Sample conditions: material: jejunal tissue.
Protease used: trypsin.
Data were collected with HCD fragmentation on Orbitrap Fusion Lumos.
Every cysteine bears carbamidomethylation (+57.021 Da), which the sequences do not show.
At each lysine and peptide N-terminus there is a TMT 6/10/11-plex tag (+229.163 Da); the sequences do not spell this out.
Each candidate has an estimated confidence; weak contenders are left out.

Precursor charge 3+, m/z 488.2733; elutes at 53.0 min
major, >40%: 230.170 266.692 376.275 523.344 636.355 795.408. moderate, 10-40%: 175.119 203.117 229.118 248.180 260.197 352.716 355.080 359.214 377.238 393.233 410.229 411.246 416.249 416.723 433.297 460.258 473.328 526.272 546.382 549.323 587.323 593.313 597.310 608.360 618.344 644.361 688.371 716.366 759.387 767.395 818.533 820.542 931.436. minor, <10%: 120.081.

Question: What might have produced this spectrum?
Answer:
* WLDDGDKR (prob. 0.98)

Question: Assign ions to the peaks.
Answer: y1 (175.119) | y2^2+ (266.692) | y4^2+ (352.716) | y5^2+ (410.229) | b1 (416.249) | b3 (644.361) | b4 (759.387) | b6 (931.436) | cleaved tag (230.170)

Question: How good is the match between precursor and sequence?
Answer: Error -0.1 ppm vs. calculated m/z 488.2733.

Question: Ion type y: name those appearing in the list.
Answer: y1, y2, y4 and y5.

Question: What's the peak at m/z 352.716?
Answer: The signal at m/z 352.716 corresponds to y4^2+, namely the last 4 residues (GDKR), charge 2+.